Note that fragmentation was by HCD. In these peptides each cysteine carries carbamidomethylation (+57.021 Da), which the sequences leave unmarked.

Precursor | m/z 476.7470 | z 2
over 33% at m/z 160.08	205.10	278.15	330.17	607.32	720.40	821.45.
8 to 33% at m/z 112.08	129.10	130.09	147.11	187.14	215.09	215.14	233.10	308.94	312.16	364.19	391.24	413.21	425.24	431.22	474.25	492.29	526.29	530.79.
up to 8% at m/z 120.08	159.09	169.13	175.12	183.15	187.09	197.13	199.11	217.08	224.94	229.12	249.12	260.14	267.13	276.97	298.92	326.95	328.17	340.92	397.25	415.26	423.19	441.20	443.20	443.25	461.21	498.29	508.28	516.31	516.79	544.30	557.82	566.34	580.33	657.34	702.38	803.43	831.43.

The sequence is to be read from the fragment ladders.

The 2+ precursor at m/z 476.7470 corresponds to a neutral mass of 951.479 Da.

y ladder (C-terminus first), start = water + proton (19.018):
y1 147.11: +128.09 = K
y2 278.15: +131.04 = M
y3 391.24: +113.09 = L/I
y4 492.29: +101.05 = T
y5 607.32: +115.03 = D
y6 720.40: +113.08 = L/I
y7 821.45: +101.05 = T
Taking the last y ion from MH+ leaves 131.04 = M

Take a proton (1.007) as the start and read the b series from the N-terminus:
b2 233.10: +232.09 = a gap that may be M + T (this step gives no order)
b4 461.21: +228.11 = a gap that may be D + L/I, or E + V, or M + P (this step gives no order)

The spectrum is assigned to MTLDTIMK, calculated mass 951.477 Da. The mass differences alone cannot distinguish L from I.

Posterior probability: 0.99
Fragment annotation: y(1) 147.11 | y(2) 278.15 | y(3) 391.24 | y(4) 492.29 | y(5) 607.32 | y(6) 720.40 | y(7) 821.45 | b(2) 233.10 | b(4) 461.21 | y(1)-18 129.10 | y(1)-17 130.09 | y(2)-18 260.14 | y(6)-18 702.38 | y(7)-18 803.43 | b(2)-18 215.09 | b(3)-18 328.17 | b(4)-18 443.20 | b(6)-18 657.34 | a(2) 205.10 | internal TL-28 187.14 | internal TL-18 197.13 | internal TL 215.14 | internal DT 217.08 | internal LD 229.12 | internal TLD-18 312.16 | internal TLD 330.17 | internal TLDT 431.22 | internal LDTI 443.25